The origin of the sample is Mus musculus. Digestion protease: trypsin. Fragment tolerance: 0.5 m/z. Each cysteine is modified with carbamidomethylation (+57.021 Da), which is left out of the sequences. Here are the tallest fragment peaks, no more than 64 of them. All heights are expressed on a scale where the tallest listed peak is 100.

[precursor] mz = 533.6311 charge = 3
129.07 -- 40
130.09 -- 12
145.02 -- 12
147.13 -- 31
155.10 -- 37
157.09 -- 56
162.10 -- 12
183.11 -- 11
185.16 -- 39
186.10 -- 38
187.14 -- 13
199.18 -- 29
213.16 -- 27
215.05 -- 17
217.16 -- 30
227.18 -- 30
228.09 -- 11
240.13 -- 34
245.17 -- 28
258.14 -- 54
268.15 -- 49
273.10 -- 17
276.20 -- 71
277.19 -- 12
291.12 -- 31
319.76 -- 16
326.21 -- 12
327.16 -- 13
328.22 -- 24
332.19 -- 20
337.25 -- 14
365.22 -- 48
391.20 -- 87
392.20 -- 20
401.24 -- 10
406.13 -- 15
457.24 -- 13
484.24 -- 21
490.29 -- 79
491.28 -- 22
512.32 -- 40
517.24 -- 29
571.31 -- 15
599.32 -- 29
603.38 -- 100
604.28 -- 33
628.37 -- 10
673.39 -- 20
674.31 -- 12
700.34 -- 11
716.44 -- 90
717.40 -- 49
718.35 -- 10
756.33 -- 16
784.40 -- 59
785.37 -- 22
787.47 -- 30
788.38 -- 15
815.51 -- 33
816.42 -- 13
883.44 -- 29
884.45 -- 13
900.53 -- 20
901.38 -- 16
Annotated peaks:
m/z 147.13: y1
m/z 276.20: y2
m/z 391.20: y3
m/z 490.29: y4
m/z 603.38: y5
m/z 716.44: y6
m/z 815.51: y7
m/z 155.10: b2
m/z 268.15: b3
m/z 365.22: b4
m/z 512.32: b5
m/z 599.32: b6
m/z 784.40: b8
m/z 883.44: b9
m/z 129.07: y1-18
m/z 319.76: b7-18^2
m/z 240.13: a3
m/z 337.25: a4
m/z 571.31: a6
m/z 392.20: y3 isotope
m/z 491.28: y4 isotope
m/z 604.28: y5 isotope
m/z 717.40: y6 isotope
m/z 785.37: b8 isotope
m/z 816.42: y7 isotope
m/z 884.45: b9 isotope
Interpretation: PGLPFSGQVLLVDEK, probability 0.99
Modifications: none | Formula: C74H119N17O22 | Precursor error: -0.1 ppm | Matched intensity: 57% | Bond coverage: 12 of 14 | Organism: Mus musculus | Precursor neutral mass: 1597.871 Da | Stretches of unproven order: P1-G2, G7-Q8